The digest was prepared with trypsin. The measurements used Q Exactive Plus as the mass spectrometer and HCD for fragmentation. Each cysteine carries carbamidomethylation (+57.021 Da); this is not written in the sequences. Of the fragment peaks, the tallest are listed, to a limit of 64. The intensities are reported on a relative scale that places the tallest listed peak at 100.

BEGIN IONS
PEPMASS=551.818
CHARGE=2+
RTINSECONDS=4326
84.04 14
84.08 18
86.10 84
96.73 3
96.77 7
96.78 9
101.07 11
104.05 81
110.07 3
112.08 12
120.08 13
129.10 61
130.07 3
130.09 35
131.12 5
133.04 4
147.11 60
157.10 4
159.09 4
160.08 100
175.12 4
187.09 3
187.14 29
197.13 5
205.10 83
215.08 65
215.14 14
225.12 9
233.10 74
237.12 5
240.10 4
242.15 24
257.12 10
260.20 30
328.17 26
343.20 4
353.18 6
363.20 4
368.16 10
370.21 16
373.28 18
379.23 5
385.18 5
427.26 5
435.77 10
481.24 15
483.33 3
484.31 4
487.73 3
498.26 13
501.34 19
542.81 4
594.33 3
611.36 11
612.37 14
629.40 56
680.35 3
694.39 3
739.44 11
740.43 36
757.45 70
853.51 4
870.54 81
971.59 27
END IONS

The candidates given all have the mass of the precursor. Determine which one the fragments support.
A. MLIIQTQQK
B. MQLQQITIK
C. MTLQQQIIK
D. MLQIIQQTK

Answer: C, MTLQQQIIK.

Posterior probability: 99%
Ions assigned: 84.04 Q-17 immonium; 84.08 K-17 immonium; 86.10 L/I immonium; 101.07 Q immonium; 104.05 M immonium; 129.10 y1-18; 130.09 y1-17; 147.11 y1; 187.14 int. TL-28; 197.13 int. TL-18; 205.10 a2; 215.08 b2-18; 215.14 int. TL; 233.10 b2; 242.15 int. LQ; 257.12 int. QQ; 260.20 y2; 328.17 b3-18; 343.20 int. TLQ; 370.21 int. LQQ; 373.28 y3; 379.23 y6^2; 385.18 int. QQQ; 427.26 y7-17^2; 435.77 y7^2; 483.33 y4-18; 484.31 y4-17; 498.26 int. LQQQ; 501.34 y4; 542.81 precursor-18^2; 612.37 y5-17; 629.40 y5; 740.43 y6-17; 757.45 y6; 853.51 y7-17; 870.54 y7; 971.59 y8